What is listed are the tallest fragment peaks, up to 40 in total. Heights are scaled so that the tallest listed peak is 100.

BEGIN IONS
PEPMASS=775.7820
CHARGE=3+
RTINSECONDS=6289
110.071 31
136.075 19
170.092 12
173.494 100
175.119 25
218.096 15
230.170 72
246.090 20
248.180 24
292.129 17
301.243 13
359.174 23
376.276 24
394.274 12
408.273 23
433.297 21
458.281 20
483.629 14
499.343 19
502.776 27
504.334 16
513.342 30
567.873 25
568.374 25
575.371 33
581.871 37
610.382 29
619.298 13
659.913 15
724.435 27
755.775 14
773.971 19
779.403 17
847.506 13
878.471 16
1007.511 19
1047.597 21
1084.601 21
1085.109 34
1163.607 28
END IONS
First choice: (tmt)-VEK(tmt)PLHGVEVFVGETAR (prob. 99%)
PTMs: a TMT 6/10/11-plex tag on the N-terminus and a TMT 6/10/11-plex tag on K3; Elemental formula: C100[13C]8H175N25[15N]2O29; Theoretical neutral mass: 2324.3258 Da; Mass error: -0.7 ppm; Bond coverage: 10 of 16; Measured neutral mass: 2324.324 Da; Order taken from the database: V1-E2, P4-L5, V12-A16
Annotation: y1 (175.12); y7 (779.40); y8 (878.47); y9 (1007.51); y11 (1163.61); b2 (458.28); b3^2 (408.27); b5^2 (513.34); b6^2 (581.87); b7^2 (610.38); b8^2 (659.91); b9^2 (724.44); b10^2 (773.97); b11^2 (847.51); b5-H2O^2 (504.33); a1 (301.24); immonium H (110.07); tag ion (230.17)

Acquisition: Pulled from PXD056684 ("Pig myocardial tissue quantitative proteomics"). Organism: Sus scrofa domesticus. Recorded for this sample: strain: Large White; material: myocardial tissue. Enzyme used for proteolysis: trypsin. Fragmentation: HCD; instrument: Orbitrap Fusion.